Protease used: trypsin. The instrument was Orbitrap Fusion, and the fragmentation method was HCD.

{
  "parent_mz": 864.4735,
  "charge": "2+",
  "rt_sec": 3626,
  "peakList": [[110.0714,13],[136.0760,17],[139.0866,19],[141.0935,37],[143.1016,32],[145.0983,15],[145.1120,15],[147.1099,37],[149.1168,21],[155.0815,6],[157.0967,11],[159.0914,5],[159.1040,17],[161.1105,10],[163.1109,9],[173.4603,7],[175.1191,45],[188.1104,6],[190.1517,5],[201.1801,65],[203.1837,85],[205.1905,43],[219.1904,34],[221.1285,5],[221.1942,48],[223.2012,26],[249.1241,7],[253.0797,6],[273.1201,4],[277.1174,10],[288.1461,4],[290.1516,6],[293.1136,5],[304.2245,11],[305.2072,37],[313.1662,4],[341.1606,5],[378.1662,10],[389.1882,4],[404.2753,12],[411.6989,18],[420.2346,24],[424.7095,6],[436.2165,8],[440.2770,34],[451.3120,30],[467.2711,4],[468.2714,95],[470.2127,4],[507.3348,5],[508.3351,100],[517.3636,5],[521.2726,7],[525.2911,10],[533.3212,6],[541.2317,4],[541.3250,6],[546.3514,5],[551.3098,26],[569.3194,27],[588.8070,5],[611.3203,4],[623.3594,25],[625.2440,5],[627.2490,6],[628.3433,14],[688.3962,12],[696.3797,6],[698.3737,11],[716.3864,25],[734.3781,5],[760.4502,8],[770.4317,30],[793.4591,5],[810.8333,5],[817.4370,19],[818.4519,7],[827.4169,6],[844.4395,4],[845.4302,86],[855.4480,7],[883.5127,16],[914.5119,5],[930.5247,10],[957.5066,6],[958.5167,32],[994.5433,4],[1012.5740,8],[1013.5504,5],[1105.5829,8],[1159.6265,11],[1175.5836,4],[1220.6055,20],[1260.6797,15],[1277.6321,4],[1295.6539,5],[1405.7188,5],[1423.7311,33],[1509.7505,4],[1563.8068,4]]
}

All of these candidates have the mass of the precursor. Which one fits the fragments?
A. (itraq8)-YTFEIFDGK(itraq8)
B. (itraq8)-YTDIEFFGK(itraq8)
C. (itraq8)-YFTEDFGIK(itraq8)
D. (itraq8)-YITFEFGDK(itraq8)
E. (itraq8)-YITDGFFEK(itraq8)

A, namely (itraq8)-YTFEIFDGK(itraq8). b and y ion matches: 16 for A, 8 for B, 8 for C, 8 for D and 4 for E.

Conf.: very high, 99%
Labelled peaks: {"451.3120": "y1", "508.3351": "y2", "623.3594": "y3", "770.4317": "y4", "883.5127": "y5", "1012.5740": "y6", "1159.6265": "y7", "1260.6797": "y8", "468.2714": "b1", "569.3194": "b2", "716.3864": "b3", "845.4302": "b4", "958.5167": "b5", "1105.5829": "b6", "1220.6055": "b7", "1277.6321": "b8", "994.5433": "y6-H2O", "551.3098": "b2-H2O", "698.3737": "b3-H2O", "827.4169": "b4-H2O", "440.2770": "a1", "541.3250": "a2", "688.3962": "a3", "817.4370": "a4", "378.1662": "TFE internal", "136.0760": "imm. Y"}